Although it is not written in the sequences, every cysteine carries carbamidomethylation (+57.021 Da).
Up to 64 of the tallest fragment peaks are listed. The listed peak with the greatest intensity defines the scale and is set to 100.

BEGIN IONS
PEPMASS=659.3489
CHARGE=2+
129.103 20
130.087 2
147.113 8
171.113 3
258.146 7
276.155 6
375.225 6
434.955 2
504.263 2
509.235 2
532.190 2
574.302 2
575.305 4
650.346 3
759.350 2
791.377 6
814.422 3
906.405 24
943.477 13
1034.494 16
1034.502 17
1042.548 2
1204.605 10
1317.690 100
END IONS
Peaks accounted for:
- precursor, 1317.69
- y8, 906.41
- y1-H2O, 129.10
- y9, 1034.50
- b9, 943.48
- y11, 1204.61
- y1, 147.11
- y2-H2O, 258.15
- y2, 276.16
- y7, 791.38
- y3, 375.23
- y5, 575.31
- b8, 814.42
- precursor-H2O^2+, 650.35
- b2, 171.11
- b10, 1042.55
- y9-NH3^2+, 509.24
- y10^2+, 574.30
- y4, 504.26
- y1-NH3, 130.09
Top candidate: LGIKDTDAEVEK
Confidence in the match: near certain, 99%
Chemical formula: C56H96N14O22
Error: +0.7 ppm
Cleavages seen: 10 of 11
Precursor neutral mass: 1316.683 Da
Stretches of unproven order: T6-D7

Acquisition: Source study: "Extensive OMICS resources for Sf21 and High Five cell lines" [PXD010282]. Organisms in this study: Spodoptera frugiperda and Trichoplusia ni. The proteins had been digested by trypsin. Multiply charged fragments may be listed at their singly charged m/z, since the data were charge-deconvoluted.